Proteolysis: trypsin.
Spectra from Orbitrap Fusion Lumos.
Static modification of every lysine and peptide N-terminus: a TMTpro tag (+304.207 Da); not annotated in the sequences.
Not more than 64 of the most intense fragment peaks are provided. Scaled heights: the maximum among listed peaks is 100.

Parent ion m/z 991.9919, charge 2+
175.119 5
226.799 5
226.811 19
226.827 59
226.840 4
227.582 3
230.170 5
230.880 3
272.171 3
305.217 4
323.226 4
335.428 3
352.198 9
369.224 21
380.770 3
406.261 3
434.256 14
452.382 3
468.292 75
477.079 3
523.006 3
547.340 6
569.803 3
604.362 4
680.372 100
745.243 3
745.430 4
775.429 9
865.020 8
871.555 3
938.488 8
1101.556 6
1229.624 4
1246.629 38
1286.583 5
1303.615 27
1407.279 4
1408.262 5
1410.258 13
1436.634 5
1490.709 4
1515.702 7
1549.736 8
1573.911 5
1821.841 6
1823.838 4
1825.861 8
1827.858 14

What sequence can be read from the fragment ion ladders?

Converting the precursor at m/z 991.9919 (2+) to neutral mass gives 1981.969 Da.

From the C-terminus, the y series, with water plus one proton (19.018) as its origin:
y1 175.119: +156.101 = R
y2 272.171: +97.052 = P
y3 369.224: +97.053 = P
y4 468.292: +99.068 = V
y6 680.372: +212.080 = a gap that fits D + P (order open)
y(n) 1436.634: +756.262 = residues left unassigned
y(n) 1549.736: +113.102 = L/I
Remaining mass between the last y ion and MH+: 433.24 = E with the terminal +304.21

The b ions, taken from the N-terminus, build up from a proton (1.007):
b1 434.256: +433.249 = E with the terminal +304.21
b2 547.340: +113.084 = L/I
b3 604.362: +57.022 = G
b5 775.429: +171.067 = a gap that fits G + N (order open)
b6 938.488: +163.059 = Y
b7 1101.556: +163.068 = Y
b9 1303.615: +202.059 = a gap that fits A + M, or C + V, or D + S (order open)
b11 1515.702: +212.087 = a gap that fits D + P (order open)

What the steps support is ELG[gap 171.067]YY[gap 202.059][gap 212.087]VPPR; they leave the rest open. Leu and Ile weigh the same, so both are written L.

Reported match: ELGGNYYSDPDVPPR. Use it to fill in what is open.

171.067 Da is GN, whose residues add up to 171.064.
202.059 Da is SD, whose residues add up to 202.059.
212.087 Da is PD, whose residues add up to 212.080.
The whole peptide comes to 1981.971 Da, against 1981.969 measured.

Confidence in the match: very high
Annotated peaks:
175.119: y1
272.171: y2
305.217: cleaved tag
352.198: y3-NH3
369.224: y3
406.261: a1
434.256: b1
468.292: y4
547.340: b2
604.362: b3
680.372: y6
775.429: b5
938.488: b6
1101.556: b7
1286.583: b9-NH3
1303.615: b9
1436.634: y13
1515.702: b11
1549.736: y14